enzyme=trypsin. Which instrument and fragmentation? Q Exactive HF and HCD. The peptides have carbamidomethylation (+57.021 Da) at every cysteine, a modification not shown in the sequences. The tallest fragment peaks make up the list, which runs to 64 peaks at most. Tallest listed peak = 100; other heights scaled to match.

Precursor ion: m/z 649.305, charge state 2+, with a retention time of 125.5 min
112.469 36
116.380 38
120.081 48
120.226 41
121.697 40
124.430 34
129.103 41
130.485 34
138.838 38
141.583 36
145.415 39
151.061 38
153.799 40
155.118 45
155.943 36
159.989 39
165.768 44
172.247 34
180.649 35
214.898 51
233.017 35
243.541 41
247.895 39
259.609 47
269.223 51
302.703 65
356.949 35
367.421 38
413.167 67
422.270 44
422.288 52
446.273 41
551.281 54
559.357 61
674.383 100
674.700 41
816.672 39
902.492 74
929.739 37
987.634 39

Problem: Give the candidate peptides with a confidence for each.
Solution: {"S[Phospho]LDDIDLSALR": "high, 99%"}

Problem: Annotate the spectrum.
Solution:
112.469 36 unassigned
116.380 38 unassigned
120.081 48 unassigned
120.226 41 unassigned
121.697 40 unassigned
124.430 34 unassigned
129.103 41 unassigned
130.485 34 unassigned
138.838 38 unassigned
141.583 36 unassigned
145.415 39 unassigned
151.061 38 unassigned
153.799 40 unassigned
155.118 45 unassigned
155.943 36 unassigned
159.989 39 unassigned
165.768 44 unassigned
172.247 34 unassigned
180.649 35 unassigned
214.898 51 unassigned
233.017 35 unassigned
243.541 41 unassigned
247.895 39 unassigned
259.609 47 unassigned
269.223 51 unassigned
302.703 65 unassigned
356.949 35 unassigned
367.421 38 unassigned
413.167 67 b4-98
422.270 44 unassigned
422.288 52 unassigned
446.273 41 y4
551.281 54 unassigned
559.357 61 y5
674.383 100 y6
674.700 41 unassigned
816.672 39 unassigned
902.492 74 y8
929.739 37 unassigned
987.634 39 unassigned

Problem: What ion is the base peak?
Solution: m/z 674.383 = y6; the last 6 residues (DLSALR), charge 1+.

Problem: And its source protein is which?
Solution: Misshapen-like kinase 1 (MINK1, Q8N4C8), residues 9 to 19.